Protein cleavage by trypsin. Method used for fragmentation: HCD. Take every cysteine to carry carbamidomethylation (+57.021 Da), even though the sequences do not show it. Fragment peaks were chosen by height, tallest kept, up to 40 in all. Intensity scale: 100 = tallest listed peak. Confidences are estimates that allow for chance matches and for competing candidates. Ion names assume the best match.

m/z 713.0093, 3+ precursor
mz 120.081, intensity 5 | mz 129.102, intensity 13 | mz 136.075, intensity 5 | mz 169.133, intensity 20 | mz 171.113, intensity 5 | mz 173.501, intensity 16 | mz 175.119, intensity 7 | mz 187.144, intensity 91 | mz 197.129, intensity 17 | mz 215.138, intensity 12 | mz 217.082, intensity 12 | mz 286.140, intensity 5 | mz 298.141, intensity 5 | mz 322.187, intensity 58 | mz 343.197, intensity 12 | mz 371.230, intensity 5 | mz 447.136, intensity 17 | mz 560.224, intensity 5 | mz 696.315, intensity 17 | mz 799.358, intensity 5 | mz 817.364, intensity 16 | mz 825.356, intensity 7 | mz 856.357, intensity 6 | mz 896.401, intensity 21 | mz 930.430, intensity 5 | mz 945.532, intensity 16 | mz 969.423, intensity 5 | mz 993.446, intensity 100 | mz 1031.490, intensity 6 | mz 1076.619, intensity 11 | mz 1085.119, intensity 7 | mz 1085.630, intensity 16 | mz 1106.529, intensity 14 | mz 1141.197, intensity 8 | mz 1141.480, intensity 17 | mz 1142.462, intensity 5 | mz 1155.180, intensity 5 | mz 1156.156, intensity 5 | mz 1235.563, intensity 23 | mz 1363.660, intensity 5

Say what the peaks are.
mz,ion
120.08,F immonium
175.12,y1
187.14,a2
197.13,b2-H2O
215.14,b2
217.08,internal-SE
298.14,internal-PAE
322.19,y2
371.23,internal-LKE
447.14,internal-SEDD
696.32,y5
825.36,y6
896.40,y7
993.45,y8
1031.49,b9
1106.53,y9
1235.56,y10
1363.66,y11

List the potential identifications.
TLSEDDLKEIPAEQMDFR
Reliability: near certain

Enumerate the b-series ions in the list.
b2 and b9.